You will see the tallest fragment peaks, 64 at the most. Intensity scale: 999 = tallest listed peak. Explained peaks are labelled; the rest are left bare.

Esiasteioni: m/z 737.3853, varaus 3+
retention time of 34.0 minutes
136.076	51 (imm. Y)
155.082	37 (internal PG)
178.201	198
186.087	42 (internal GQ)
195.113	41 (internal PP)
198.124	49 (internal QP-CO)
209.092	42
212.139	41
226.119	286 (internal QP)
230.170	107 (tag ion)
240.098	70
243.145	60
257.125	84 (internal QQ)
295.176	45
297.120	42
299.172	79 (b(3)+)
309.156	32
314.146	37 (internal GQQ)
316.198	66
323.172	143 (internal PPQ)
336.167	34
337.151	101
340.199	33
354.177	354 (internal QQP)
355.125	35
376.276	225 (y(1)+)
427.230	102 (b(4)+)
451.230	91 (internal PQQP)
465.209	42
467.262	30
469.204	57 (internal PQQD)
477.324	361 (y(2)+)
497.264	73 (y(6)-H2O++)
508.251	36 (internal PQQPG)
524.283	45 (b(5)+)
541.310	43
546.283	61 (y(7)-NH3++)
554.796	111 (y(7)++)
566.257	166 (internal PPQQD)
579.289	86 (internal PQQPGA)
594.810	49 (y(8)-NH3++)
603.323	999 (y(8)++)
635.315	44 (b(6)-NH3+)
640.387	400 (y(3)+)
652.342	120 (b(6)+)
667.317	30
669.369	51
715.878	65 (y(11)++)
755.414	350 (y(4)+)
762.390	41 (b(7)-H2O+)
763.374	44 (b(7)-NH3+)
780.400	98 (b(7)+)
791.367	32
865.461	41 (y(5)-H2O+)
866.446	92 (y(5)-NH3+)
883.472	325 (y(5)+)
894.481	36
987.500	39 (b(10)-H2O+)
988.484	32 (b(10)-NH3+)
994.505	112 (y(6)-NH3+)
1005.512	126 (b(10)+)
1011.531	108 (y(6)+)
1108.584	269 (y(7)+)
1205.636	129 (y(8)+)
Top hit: IGQQPQQPGAPPQQDYTK(tmt) (prob. 99%)
Formula: C94[13C]4H153N26[15N]O31; Calculated mass: 2209.1330 Da; Error: +0.5 ppm; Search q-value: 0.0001; Protein's organism: Mus musculus; Residues the ladder does not order: I1-Q3, P8-A10

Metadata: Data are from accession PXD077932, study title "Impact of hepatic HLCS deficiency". The material is from Mus musculus. Experimental condition: run type: fraction series; material: liver; genotype: Hlcs floxed; time: 24 h fasted; tmt mix: eGFP-injected control and iCre-injected Hlcs liver knockout; fraction: 7. Protein digestion was performed with trypsin. Precursors were fragmented using HCD; instrument: Orbitrap Fusion Lumos.